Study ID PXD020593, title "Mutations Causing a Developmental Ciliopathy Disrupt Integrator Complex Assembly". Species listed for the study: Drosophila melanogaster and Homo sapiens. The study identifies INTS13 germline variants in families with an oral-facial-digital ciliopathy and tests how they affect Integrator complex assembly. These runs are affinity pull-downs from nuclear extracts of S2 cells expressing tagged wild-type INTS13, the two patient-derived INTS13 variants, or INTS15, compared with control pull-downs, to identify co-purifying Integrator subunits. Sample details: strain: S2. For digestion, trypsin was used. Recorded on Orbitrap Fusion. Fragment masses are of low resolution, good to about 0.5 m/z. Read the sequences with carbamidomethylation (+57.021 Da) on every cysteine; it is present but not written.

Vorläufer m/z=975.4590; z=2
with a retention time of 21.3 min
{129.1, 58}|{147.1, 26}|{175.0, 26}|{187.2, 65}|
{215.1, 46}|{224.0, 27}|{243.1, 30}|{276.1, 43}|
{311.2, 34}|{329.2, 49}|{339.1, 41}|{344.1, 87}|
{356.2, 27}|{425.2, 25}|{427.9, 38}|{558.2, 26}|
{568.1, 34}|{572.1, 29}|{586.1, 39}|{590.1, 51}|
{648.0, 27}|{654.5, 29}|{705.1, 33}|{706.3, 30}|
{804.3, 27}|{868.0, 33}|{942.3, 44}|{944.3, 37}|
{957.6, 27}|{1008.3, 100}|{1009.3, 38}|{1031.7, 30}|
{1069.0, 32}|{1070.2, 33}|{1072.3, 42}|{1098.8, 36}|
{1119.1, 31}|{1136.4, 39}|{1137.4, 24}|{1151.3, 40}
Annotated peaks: 175.0 y1 +R, 276.1 y2 +T, 590.1 y5 +GQE, 705.1 y6 +D, 804.3 y7 +V, 1008.3 y9 +GM[Oxidation], 1136.4 y10 +Q, 215.1 b2 +TL, 344.1 b3 +E, 586.1 b5 +IE, 942.3 b8 +VEQ, 572.1 y5-18, 558.2 a5, 1009.3 y9 iso1, 1137.4 y10 iso1
Proposed peptides:
* TLEIEVEQGM[Oxidation]VDGQETR, probability 99%
PTMs: oxidation on M10
Elemental formula: C79H132N22O33S
Protein match: DnaJ homolog shv (shv, Q9VPQ2)
Residues: 206-222
Organism: Drosophila melanogaster
Measured neutral mass: 1948.903 Da
Residues the ladder does not order: T1-L2, I4-E5, V6-E7, G9-M10, G13-E15